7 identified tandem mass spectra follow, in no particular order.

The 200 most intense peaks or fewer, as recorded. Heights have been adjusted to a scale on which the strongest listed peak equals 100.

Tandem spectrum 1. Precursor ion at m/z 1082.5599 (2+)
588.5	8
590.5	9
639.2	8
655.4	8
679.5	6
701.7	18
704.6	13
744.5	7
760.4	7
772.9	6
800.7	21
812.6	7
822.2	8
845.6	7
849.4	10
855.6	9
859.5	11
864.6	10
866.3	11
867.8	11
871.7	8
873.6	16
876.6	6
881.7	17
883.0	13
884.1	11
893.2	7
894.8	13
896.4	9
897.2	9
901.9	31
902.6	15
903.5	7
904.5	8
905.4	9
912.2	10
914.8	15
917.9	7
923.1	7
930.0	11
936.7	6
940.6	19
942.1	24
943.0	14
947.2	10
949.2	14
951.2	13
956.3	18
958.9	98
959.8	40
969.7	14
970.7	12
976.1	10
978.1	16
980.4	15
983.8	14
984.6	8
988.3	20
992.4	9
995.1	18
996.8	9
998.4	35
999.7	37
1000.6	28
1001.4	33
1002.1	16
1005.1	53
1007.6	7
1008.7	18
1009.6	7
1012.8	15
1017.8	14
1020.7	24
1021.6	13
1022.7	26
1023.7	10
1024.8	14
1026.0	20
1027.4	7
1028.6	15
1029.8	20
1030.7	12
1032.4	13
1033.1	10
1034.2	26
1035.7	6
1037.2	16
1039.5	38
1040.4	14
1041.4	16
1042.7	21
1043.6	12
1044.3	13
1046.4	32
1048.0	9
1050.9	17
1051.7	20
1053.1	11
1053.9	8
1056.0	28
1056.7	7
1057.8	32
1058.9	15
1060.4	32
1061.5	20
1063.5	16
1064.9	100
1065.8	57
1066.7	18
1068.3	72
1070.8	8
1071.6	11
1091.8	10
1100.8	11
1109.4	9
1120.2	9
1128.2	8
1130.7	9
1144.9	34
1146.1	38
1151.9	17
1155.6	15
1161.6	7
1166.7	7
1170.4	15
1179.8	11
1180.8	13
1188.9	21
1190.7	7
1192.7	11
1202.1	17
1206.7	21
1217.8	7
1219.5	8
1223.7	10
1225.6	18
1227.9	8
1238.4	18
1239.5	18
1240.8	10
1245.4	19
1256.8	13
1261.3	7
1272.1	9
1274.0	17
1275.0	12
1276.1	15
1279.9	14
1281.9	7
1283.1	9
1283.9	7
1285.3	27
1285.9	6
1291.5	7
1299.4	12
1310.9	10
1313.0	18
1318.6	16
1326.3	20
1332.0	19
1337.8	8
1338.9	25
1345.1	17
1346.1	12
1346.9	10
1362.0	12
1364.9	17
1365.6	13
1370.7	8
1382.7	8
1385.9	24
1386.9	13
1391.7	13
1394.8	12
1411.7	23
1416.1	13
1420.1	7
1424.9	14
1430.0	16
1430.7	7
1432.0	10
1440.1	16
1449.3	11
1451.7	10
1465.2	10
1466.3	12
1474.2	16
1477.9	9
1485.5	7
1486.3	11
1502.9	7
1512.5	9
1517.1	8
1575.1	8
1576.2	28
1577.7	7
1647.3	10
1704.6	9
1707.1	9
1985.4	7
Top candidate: EEM[Oxidation]LATEAESVGTVISAALVK, probability 99%
What each peak is:
y6: 588.5
y7: 701.7
y8: 800.7
y9: 901.9
y10: 958.9
y11: 1057.8
y12: 1144.9
y13: 1274.0
y16: 1575.1
b5: 590.5
b9: 1020.7
b11: 1206.7
b8-H2O: 873.6
y10+i: 959.8
b9+i: 1021.6
y11+i: 1058.9
y13+i: 1275.0

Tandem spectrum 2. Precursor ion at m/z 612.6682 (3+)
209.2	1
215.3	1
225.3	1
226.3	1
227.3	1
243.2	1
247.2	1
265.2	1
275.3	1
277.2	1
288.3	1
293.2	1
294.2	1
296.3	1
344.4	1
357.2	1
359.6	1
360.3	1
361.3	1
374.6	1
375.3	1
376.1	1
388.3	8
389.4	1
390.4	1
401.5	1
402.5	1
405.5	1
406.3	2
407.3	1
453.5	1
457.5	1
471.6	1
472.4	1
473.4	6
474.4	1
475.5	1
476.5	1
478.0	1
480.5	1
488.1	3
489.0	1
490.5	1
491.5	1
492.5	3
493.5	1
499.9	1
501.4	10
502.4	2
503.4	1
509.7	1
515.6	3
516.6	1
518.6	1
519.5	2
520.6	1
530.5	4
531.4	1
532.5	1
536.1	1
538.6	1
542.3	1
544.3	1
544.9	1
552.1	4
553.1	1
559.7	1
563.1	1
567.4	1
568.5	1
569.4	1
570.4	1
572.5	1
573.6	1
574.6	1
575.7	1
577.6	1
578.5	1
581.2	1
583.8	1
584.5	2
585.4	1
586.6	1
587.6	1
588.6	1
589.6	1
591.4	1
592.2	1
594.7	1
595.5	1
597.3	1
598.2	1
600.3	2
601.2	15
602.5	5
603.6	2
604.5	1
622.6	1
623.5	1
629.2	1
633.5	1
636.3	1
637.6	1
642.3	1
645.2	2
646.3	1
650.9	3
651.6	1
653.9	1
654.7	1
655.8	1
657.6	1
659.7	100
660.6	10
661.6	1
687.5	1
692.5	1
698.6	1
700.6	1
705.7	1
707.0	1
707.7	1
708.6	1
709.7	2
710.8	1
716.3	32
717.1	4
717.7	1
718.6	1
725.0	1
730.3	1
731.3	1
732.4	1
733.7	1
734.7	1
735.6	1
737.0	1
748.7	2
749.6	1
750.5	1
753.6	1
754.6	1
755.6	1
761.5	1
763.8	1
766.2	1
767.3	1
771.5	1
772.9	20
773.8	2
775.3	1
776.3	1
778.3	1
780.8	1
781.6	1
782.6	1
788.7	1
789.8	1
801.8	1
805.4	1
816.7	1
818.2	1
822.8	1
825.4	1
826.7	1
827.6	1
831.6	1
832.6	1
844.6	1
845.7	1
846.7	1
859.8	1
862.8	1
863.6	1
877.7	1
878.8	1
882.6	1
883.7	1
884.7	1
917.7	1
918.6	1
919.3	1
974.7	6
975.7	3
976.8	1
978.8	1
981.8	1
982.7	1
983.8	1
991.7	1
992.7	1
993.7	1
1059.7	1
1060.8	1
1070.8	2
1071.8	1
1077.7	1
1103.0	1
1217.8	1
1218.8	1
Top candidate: EYLITNKPEFAEIIR, probability 99%
What each peak is:
y4: 530.5
y5: 601.2
y6: 748.7
y8: 974.7
y8^2: 488.1
y9^2: 552.1
y11^2: 659.7
y12^2: 716.3
y13^2: 772.9
y13^3: 515.6
b3-H2O: 388.3
b4-H2O: 501.4
b5-H2O: 602.5
b3-H2O+i: 389.4
b4-H2O+i: 502.4
y4+i: 531.4
b5-H2O+i: 603.6
y6+i: 749.6
y8+i: 975.7

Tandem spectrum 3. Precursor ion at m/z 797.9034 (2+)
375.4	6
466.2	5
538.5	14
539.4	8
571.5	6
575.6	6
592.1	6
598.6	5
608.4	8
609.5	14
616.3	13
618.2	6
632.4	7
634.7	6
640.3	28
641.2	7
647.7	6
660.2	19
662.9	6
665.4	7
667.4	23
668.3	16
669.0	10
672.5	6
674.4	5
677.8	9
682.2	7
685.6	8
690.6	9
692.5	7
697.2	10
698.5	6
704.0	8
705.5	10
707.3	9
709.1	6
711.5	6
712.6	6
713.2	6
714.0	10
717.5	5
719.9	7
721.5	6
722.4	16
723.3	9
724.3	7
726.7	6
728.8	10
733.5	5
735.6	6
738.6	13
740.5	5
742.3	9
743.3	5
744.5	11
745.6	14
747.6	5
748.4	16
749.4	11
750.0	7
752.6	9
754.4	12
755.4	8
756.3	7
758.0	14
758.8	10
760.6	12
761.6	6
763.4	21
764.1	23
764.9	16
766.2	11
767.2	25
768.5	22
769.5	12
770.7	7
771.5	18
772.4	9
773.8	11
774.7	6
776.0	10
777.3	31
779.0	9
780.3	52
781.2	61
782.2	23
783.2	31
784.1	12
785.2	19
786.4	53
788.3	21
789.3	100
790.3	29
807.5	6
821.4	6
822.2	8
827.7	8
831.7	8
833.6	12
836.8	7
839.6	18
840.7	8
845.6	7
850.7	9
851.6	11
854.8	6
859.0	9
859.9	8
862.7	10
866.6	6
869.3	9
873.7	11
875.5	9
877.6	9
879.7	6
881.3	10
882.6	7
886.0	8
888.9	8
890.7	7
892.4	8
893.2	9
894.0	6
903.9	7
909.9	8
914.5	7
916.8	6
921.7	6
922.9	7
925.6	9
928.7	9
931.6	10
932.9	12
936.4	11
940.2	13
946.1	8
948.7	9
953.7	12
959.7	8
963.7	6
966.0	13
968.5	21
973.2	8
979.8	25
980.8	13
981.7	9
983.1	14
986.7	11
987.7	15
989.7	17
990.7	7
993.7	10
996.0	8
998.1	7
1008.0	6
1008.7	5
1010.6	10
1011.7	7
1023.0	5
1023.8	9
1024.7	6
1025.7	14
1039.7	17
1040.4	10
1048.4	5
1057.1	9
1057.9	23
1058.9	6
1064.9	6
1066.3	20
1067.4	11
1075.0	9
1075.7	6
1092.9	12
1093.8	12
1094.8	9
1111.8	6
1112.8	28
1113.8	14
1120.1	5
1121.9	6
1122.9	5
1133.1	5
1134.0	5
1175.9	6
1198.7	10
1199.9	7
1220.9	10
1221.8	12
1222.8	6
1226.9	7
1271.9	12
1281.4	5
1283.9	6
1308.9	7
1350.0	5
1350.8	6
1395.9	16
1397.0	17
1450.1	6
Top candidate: AQSSEIEQLAYEVK, probability 99%
What each peak is:
y6: 722.4
y10: 1221.8
y12: 1395.9
b6: 616.3
b9-H2O: 968.5
parent-H2O^2: 789.3
y6+i: 723.3
y10+i: 1222.8
y12+i: 1397.0

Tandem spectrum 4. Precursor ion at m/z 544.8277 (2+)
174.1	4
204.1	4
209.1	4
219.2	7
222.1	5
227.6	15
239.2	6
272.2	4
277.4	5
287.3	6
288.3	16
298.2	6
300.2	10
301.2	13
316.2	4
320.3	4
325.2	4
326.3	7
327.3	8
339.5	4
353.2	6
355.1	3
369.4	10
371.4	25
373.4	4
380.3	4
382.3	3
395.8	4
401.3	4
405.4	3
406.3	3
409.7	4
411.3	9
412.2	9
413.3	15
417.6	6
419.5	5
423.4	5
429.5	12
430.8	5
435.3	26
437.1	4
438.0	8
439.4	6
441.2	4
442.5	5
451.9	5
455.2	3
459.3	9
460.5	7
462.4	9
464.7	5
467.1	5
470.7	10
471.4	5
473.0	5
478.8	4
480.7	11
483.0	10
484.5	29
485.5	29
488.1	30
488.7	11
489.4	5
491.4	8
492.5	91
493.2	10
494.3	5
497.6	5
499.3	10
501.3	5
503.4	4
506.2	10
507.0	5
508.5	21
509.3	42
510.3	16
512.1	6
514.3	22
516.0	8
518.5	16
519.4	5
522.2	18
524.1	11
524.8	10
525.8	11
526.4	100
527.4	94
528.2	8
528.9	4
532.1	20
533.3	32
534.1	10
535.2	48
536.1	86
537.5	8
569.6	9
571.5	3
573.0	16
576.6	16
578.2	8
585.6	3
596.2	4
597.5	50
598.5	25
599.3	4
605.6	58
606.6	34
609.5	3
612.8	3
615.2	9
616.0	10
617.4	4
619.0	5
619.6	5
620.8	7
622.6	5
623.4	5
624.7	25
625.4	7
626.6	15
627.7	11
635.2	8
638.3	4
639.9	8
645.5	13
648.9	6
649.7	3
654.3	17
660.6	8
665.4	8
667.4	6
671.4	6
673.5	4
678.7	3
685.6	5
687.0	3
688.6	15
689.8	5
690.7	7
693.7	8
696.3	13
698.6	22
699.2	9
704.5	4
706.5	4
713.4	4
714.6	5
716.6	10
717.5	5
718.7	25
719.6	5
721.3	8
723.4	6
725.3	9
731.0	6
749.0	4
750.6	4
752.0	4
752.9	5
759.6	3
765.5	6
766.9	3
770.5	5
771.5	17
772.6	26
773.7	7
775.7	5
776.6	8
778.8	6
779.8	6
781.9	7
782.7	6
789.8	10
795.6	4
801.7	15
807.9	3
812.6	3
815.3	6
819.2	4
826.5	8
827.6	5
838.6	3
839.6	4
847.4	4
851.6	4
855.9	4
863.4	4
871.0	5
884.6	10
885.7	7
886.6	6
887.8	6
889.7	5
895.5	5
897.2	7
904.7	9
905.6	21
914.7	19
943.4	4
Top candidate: ALDALIGFLR, probability 99%
What each peak is:
y2: 288.3
y3: 435.3
y4: 492.5
y5: 605.6
y6: 718.7
y7: 789.8
y8: 904.7
y9^2: 509.3
b4: 371.4
b5: 484.5
b6: 597.5
b8: 801.7
b9: 914.7
y7-NH3: 772.6
parent-H2O^2: 536.1
b6+i: 598.5
y6+i: 719.6
y7-NH3+i: 773.7

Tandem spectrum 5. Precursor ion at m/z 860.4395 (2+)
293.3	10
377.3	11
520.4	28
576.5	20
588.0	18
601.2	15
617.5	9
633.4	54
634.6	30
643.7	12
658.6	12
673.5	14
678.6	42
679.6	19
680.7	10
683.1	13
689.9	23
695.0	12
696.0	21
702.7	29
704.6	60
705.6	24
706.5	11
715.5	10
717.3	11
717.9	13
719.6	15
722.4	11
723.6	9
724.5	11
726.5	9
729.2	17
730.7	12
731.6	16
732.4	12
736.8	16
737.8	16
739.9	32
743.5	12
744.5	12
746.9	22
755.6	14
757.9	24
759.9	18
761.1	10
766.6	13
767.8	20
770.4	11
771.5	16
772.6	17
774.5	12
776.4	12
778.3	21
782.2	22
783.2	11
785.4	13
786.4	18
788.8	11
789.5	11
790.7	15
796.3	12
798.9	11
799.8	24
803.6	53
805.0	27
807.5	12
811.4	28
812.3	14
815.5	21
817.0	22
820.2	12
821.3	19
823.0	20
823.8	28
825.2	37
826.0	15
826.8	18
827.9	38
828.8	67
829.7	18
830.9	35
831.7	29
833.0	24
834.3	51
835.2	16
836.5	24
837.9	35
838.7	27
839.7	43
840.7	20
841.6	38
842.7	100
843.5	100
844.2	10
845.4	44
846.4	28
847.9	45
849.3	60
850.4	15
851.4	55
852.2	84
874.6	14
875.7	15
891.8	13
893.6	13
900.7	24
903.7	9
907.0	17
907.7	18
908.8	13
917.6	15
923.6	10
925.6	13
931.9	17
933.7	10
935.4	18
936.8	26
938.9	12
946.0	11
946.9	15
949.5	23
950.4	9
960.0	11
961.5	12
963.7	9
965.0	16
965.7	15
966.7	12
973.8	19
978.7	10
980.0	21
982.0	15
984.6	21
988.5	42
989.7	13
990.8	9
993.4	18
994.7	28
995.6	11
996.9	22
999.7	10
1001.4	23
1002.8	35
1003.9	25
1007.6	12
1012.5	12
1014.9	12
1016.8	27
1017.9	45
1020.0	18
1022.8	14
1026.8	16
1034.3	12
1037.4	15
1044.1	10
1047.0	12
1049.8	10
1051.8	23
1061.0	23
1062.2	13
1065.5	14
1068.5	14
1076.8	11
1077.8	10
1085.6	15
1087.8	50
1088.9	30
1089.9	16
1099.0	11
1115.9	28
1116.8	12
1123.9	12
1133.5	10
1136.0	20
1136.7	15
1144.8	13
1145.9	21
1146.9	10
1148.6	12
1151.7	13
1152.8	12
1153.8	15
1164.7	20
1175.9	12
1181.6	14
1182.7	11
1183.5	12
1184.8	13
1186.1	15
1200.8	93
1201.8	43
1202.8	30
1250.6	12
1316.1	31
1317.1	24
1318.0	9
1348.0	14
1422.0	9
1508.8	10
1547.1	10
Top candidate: IQEAYLQAVAGDSQAR, probability 98%
What each peak is:
y5: 576.5
y6: 633.4
y7: 704.6
y8: 803.6
y9: 874.6
y10: 1002.8
y11: 1115.9
b8: 917.6
b9: 1016.8
b10: 1087.8
b11: 1144.8
parent-H2O^2: 851.4
y7+i: 705.6
y10+i: 1003.9
b10+i: 1088.9
y11+i: 1116.8

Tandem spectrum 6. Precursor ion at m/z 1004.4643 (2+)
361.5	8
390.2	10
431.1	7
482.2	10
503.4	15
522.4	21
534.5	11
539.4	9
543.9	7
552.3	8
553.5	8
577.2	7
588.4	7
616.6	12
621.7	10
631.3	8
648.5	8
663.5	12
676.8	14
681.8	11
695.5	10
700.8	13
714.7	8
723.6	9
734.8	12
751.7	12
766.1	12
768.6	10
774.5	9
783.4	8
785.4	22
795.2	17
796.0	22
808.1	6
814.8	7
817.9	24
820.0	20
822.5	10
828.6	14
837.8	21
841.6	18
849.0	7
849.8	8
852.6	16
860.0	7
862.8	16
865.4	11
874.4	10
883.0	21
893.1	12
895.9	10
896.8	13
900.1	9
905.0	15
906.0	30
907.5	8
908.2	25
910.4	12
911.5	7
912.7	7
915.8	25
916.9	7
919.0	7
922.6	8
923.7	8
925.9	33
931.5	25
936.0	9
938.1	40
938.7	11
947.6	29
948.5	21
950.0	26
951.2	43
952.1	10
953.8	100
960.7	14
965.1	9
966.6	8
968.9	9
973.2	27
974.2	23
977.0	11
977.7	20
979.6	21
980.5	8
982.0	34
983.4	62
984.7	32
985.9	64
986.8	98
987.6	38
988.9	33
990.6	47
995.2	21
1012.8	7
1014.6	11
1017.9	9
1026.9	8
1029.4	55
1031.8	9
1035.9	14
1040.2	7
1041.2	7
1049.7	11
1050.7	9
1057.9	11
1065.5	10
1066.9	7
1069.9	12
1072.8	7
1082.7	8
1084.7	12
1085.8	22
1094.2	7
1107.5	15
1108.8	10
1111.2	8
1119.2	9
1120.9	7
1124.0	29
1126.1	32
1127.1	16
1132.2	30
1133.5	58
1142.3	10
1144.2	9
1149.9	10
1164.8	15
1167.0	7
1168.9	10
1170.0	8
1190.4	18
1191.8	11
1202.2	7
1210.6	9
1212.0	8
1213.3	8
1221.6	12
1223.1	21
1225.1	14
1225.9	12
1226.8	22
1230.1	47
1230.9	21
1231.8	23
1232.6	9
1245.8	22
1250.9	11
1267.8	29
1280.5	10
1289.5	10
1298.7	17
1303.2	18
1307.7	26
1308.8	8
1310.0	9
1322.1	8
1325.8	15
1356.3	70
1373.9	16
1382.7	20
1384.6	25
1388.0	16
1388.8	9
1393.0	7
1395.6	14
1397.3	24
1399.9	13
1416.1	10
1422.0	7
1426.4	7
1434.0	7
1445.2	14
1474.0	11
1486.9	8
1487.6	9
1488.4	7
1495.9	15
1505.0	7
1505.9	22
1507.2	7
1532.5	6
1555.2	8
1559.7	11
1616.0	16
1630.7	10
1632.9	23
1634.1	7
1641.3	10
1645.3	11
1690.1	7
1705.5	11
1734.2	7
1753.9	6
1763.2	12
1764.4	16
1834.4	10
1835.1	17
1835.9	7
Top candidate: [Acetyl]-M[Oxidation]EALLM[Oxidation]DFSQFVEFAR, probability 90%
What each peak is:
y4: 522.4
y6: 768.6
y8: 983.4
y12: 1505.9
b3: 390.2
b4: 503.4
a5: 588.4

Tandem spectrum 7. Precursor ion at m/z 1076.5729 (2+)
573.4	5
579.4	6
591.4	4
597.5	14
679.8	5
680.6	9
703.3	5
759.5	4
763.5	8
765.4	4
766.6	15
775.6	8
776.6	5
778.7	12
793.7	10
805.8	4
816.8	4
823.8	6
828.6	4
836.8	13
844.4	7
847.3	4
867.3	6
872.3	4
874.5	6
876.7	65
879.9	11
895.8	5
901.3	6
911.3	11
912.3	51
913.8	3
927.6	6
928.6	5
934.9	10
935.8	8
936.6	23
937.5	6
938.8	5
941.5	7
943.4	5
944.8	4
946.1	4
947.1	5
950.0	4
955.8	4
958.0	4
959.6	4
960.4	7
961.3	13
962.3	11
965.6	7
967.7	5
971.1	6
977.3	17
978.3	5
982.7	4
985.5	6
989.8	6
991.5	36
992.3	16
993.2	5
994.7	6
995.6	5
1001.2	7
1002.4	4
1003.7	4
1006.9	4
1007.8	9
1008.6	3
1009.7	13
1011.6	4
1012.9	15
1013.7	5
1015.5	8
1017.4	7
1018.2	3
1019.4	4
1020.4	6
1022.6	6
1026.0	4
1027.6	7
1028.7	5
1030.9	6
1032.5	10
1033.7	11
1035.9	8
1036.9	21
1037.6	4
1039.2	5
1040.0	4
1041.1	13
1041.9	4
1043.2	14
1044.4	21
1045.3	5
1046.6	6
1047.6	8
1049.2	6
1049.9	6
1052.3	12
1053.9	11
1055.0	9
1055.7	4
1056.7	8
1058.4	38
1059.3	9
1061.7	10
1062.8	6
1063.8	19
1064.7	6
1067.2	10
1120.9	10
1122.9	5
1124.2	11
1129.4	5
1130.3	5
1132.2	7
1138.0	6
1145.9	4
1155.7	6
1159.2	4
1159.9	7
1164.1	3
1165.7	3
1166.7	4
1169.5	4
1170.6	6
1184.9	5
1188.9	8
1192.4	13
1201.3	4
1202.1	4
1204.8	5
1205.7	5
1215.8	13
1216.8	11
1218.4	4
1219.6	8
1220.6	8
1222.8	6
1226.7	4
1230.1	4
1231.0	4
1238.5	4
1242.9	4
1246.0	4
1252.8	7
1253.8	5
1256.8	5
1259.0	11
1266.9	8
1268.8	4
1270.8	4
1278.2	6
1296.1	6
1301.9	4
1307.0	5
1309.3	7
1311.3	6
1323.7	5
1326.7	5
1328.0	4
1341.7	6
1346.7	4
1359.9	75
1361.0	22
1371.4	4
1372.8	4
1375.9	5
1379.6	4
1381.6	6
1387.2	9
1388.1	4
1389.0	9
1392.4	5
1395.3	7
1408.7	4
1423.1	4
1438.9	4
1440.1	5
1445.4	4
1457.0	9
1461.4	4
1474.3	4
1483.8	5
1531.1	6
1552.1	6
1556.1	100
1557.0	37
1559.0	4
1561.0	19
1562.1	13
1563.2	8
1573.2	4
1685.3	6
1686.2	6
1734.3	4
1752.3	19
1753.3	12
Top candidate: ETVAPVPVPAALAGLSLDEM[Oxidation]R, probability 90%
What each peak is:
y6: 766.6
y8: 936.6
y9: 1007.8
y10: 1120.9
y13: 1359.9
y13^2: 680.6
y15: 1556.1
y15^2: 778.7
y17: 1752.3
y17^2: 876.7
y18^2: 912.3
b6: 597.5
b8: 793.7
b12: 1145.9
b15: 1387.2
b8-H2O: 775.6
b8-H2O+i: 776.6
y8+i: 937.5
y13+i: 1361.0
b15+i: 1388.1
y15+i: 1557.0
y17+i: 1753.3

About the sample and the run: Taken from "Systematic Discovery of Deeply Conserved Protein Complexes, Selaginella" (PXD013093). The sample comes from Selaginella moellendorffii. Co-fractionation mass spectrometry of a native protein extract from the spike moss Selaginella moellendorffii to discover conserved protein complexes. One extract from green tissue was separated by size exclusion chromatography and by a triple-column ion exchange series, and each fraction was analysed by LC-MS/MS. Cleaved with trypsin. For these measurements the instrument was Orbitrap Fusion Lumos. Fragments were measured at unit resolution, so match them within 0.5 m/z.